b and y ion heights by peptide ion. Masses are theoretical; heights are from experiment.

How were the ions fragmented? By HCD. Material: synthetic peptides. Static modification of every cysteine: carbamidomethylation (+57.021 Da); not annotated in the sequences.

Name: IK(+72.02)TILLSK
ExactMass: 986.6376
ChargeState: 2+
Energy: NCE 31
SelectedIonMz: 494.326
msms:
  - mz: 147.113
    intensity: 100
    ion: "y1+"
  - mz: 234.145
    intensity: 22
    ion: "y2+"
  - mz: 287.202
    intensity: 1
    ion: "y5++"
  - mz: 314.207
    intensity: 21
    ion: "b2+"
  - mz: 347.229
    intensity: 13
    ion: "y3+"
  - mz: 415.255
    intensity: 11
    ion: "b3+"
  - mz: 437.784
    intensity: 7
    ion: "y7++"
  - mz: 460.313
    intensity: 14
    ion: "y4+"
  - mz: 528.339
    intensity: 14
    ion: "b4+"
  - mz: 573.397
    intensity: 6
    ion: "y5+"
  - mz: 641.423
    intensity: 5
    ion: "b5+"
  - mz: 674.445
    intensity: 38
    ion: "y6+"

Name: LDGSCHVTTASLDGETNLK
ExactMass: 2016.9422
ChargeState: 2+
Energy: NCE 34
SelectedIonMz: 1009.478
msms:
  - mz: 147.113
    intensity: 52
    ion: "y1+"
  - mz: 260.197
    intensity: 45
    ion: "y2+"
  - mz: 475.287
    intensity: 68
    ion: "y4+"
  - mz: 661.352
    intensity: 82
    ion: "y6+"
  - mz: 670.261
    intensity: 82
    ion: "b6+"
  - mz: 769.330
    intensity: 75
    ion: "b7+"
  - mz: 971.425
    intensity: 26
    ion: "b9+"
  - mz: 976.495
    intensity: 38
    ion: "y9+"
  - mz: 1042.462
    intensity: 29
    ion: "b10+"
  - mz: 1047.532
    intensity: 37
    ion: "y10+"
  - mz: 1148.579
    intensity: 30
    ion: "y11+"
  - mz: 1249.627
    intensity: 100
    ion: "y12+"
  - mz: 1348.695
    intensity: 33
    ion: "y13+"

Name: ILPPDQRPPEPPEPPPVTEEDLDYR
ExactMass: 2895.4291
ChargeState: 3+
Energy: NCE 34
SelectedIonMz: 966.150
msms:
  - mz: 175.119
    intensity: 25
    ion: "y1+"
  - mz: 227.175
    intensity: 15
    ion: "b2+"
  - mz: 338.182
    intensity: 100
    ion: "y2+"
  - mz: 566.293
    intensity: 18
    ion: "y4+"
  - mz: 667.317
    intensity: 50
    ion: "y11++"
  - mz: 715.844
    intensity: 45
    ion: "y12++"
  - mz: 877.418
    intensity: 8
    ion: "y15++"
  - mz: 1040.453
    intensity: 14
    ion: "y8+"
  - mz: 1181.072
    intensity: 17
    ion: "y20++"
  - mz: 1236.574
    intensity: 37
    ion: "y10+"
  - mz: 1238.585
    intensity: 10
    ion: "y21++"
  - mz: 1287.111
    intensity: 12
    ion: "y22++"
  - mz: 1333.627
    intensity: 29
    ion: "y11+"
  - mz: 1430.680
    intensity: 29
    ion: "y12+"
  - mz: 1753.828
    intensity: 8
    ion: "y15+"

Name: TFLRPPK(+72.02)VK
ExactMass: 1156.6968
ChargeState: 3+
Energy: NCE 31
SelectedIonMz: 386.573
msms:
  - mz: 147.113
    intensity: 18
    ion: "y1+"
  - mz: 223.652
    intensity: 1
    ion: "y3++"
  - mz: 246.181
    intensity: 5
    ion: "y2+"
  - mz: 249.123
    intensity: 7
    ion: "b2+"
  - mz: 259.658
    intensity: 1
    ion: "b4++"
  - mz: 308.184
    intensity: 1
    ion: "b5++"
  - mz: 320.705
    intensity: 1
    ion: "y5++"
  - mz: 362.207
    intensity: 1
    ion: "b3+"
  - mz: 398.756
    intensity: 10
    ion: "y6++"
  - mz: 446.297
    intensity: 2
    ion: "y3+"
  - mz: 455.298
    intensity: 100
    ion: "y7++"
  - mz: 506.303
    intensity: 1
    ion: "b8++"
  - mz: 518.309
    intensity: 1
    ion: "b4+"
  - mz: 528.832
    intensity: 44
    ion: "y8++"
  - mz: 543.350
    intensity: 2
    ion: "y4+"
  - mz: 640.403
    intensity: 16
    ion: "y5+"
  - mz: 796.504
    intensity: 1
    ion: "y6+"
  - mz: 909.588
    intensity: 1
    ion: "y7+"
  - mz: 912.530
    intensity: 1
    ion: "b7+"

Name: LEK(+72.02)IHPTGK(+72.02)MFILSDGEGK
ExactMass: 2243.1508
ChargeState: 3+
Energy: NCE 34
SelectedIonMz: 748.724
msms:
  - mz: 147.113
    intensity: 8
    ion: "y1+"
  - mz: 204.134
    intensity: 32
    ion: "y2+"
  - mz: 243.134
    intensity: 17
    ion: "b2+"
  - mz: 333.177
    intensity: 7
    ion: "y3+"
  - mz: 390.198
    intensity: 46
    ion: "y4+"
  - mz: 443.250
    intensity: 24
    ion: "b3+"
  - mz: 505.225
    intensity: 23
    ion: "y5+"
  - mz: 556.334
    intensity: 6
    ion: "b4+"
  - mz: 574.819
    intensity: 29
    ion: "b9++"
  - mz: 592.257
    intensity: 76
    ion: "y6+"
  - mz: 640.339
    intensity: 10
    ion: "b10++"
  - mz: 693.393
    intensity: 27
    ion: "b5+"
  - mz: 705.341
    intensity: 100
    ion: "y7+"
  - mz: 727.863
    intensity: 4
    ion: "y13++"
  - mz: 776.390
    intensity: 7
    ion: "y14++"
  - mz: 818.425
    intensity: 54
    ion: "y8+"
  - mz: 844.919
    intensity: 5
    ion: "y15++"
  - mz: 891.493
    intensity: 9
    ion: "b7+"
  - mz: 948.515
    intensity: 8
    ion: "b8+"
  - mz: 965.494
    intensity: 34
    ion: "y9+"
  - mz: 1001.519
    intensity: 7
    ion: "y17++"
  - mz: 1066.041
    intensity: 7
    ion: "y18++"
  - mz: 1096.534
    intensity: 17
    ion: "y10+"
  - mz: 1148.631
    intensity: 42
    ion: "b9+"
  - mz: 1279.672
    intensity: 35
    ion: "b10+"
  - mz: 1353.672
    intensity: 3
    ion: "y12+"
  - mz: 1426.740
    intensity: 20
    ion: "b11+"
  - mz: 1454.720
    intensity: 4
    ion: "y13+"
  - mz: 1539.824
    intensity: 3
    ion: "b12+"
  - mz: 1551.772
    intensity: 14
    ion: "y14+"

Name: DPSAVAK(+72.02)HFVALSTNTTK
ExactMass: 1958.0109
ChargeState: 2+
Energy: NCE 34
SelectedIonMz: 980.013
msms:
  - mz: 147.113
    intensity: 31
    ion: "y1+"
  - mz: 213.087
    intensity: 13
    ion: "b2+"
  - mz: 248.160
    intensity: 42
    ion: "y2+"
  - mz: 300.119
    intensity: 31
    ion: "b3+"
  - mz: 349.208
    intensity: 31
    ion: "y3+"
  - mz: 371.156
    intensity: 63
    ion: "b4+"
  - mz: 463.251
    intensity: 26
    ion: "y4+"
  - mz: 470.225
    intensity: 71
    ion: "b5+"
  - mz: 513.256
    intensity: 4
    ion: "b9++"
  - mz: 541.262
    intensity: 65
    ion: "b6+"
  - mz: 562.790
    intensity: 7
    ion: "b10++"
  - mz: 564.299
    intensity: 29
    ion: "y5+"
  - mz: 598.309
    intensity: 8
    ion: "b11++"
  - mz: 609.828
    intensity: 12
    ion: "y11++"
  - mz: 651.331
    intensity: 68
    ion: "y6+"
  - mz: 709.886
    intensity: 8
    ion: "y12++"
  - mz: 741.378
    intensity: 51
    ion: "b7+"
  - mz: 745.404
    intensity: 11
    ion: "y13++"
  - mz: 764.415
    intensity: 43
    ion: "y7+"
  - mz: 794.938
    intensity: 8
    ion: "y14++"
  - mz: 830.457
    intensity: 18
    ion: "y15++"
  - mz: 835.452
    intensity: 75
    ion: "y8+"
  - mz: 856.436
    intensity: 6
    ion: "b16++"
  - mz: 873.973
    intensity: 8
    ion: "y16++"
  - mz: 878.437
    intensity: 36
    ion: "b8+"
  - mz: 922.499
    intensity: 50
    ion: "y17++"
  - mz: 934.520
    intensity: 54
    ion: "y9+"
  - mz: 1025.505
    intensity: 34
    ion: "b9+"
  - mz: 1081.589
    intensity: 85
    ion: "y10+"
  - mz: 1124.573
    intensity: 34
    ion: "b10+"
  - mz: 1195.611
    intensity: 34
    ion: "b11+"
  - mz: 1218.648
    intensity: 100
    ion: "y11+"
  - mz: 1308.695
    intensity: 23
    ion: "b12+"
  - mz: 1395.727
    intensity: 5
    ion: "b13+"
  - mz: 1418.764
    intensity: 40
    ion: "y12+"
  - mz: 1489.801
    intensity: 46
    ion: "y13+"
  - mz: 1496.774
    intensity: 3
    ion: "b14+"
  - mz: 1588.869
    intensity: 11
    ion: "y14+"
  - mz: 1610.817
    intensity: 5
    ion: "b15+"
  - mz: 1746.938
    intensity: 3
    ion: "y16+"

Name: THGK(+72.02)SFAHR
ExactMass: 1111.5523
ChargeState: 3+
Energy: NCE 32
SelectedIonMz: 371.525
msms:
  - mz: 156.593
    intensity: 18
    ion: "y2++"
  - mz: 175.119
    intensity: 75
    ion: "y1+"
  - mz: 192.111
    intensity: 21
    ion: "y3++"
  - mz: 239.114
    intensity: 69
    ion: "b2+"
  - mz: 248.629
    intensity: 17
    ion: "b4++"
  - mz: 265.645
    intensity: 2
    ion: "y4++"
  - mz: 292.145
    intensity: 6
    ion: "b5++"
  - mz: 296.135
    intensity: 6
    ion: "b3+"
  - mz: 309.161
    intensity: 9
    ion: "y5++"
  - mz: 312.178
    intensity: 62
    ion: "y2+"
  - mz: 365.680
    intensity: 2
    ion: "b6++"
  - mz: 383.215
    intensity: 100
    ion: "y3+"
  - mz: 409.219
    intensity: 3
    ion: "y6++"
  - mz: 437.730
    intensity: 56
    ion: "y7++"
  - mz: 496.251
    intensity: 13
    ion: "b4+"
  - mz: 506.260
    intensity: 8
    ion: "y8++"
  - mz: 530.283
    intensity: 31
    ion: "y4+"
  - mz: 583.283
    intensity: 29
    ion: "b5+"
  - mz: 617.315
    intensity: 57
    ion: "y5+"
  - mz: 730.352
    intensity: 4
    ion: "b6+"
  - mz: 801.389
    intensity: 1
    ion: "b7+"
  - mz: 817.432
    intensity: 2
    ion: "y6+"